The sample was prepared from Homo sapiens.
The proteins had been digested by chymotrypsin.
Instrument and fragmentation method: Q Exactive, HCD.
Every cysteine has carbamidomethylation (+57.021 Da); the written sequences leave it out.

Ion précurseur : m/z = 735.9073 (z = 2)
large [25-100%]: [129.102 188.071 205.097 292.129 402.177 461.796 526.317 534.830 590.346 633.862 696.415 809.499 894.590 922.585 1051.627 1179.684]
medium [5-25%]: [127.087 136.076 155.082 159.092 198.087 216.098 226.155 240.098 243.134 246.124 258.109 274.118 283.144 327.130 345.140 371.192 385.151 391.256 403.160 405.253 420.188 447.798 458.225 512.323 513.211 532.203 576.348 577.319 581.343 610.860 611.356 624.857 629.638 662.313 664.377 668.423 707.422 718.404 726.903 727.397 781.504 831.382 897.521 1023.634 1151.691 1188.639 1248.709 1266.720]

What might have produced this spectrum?
GPKGRTVIIEQSW
Certainty: 99%

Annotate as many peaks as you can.
y1 (205.097), y2 (292.129), y3 (420.188), y5 (662.313), y10 (1188.639), b2 (155.082), b7 (696.415), b8 (809.499), b8^2+ (405.253), b9 (922.585), b9^2+ (461.796), b10 (1051.627), b10^2+ (526.317), b11 (1179.684), b11^2+ (590.346), b12 (1266.720), b12^2+ (633.862), y2-18 (274.118), y3-18 (402.177), y3-17 (403.160), y4-17 (532.203), b11-18^2+ (581.343), b12-18 (1248.709), b12-18^2+ (624.857), a2 (127.087), a7 (668.423), a8 (781.504), a9 (894.590), a10 (1023.634), a11 (1151.691), precursor-18^2+ (726.903), precursor-17^2+ (727.397), QS-18 internal (198.087), QS internal (216.098), PK internal (226.155), EQ-18 internal (240.098), IE internal (243.134), EQ internal (258.109), EQS-18 internal (327.130), EQS internal (345.140), IEQ internal (371.192), IEQS internal (458.225), imm W (159.092)

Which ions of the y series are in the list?
y1, y2, y3, y5 and y10.

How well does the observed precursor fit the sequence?
The m/z should be 735.9068 in theory, so the error is +0.7 ppm.

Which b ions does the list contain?
b2, b7, b8, b9, b10, b11 and b12.

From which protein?
60 kDa heat shock protein, mitochondrial (HSPD1, P10809), residues 56 to 68.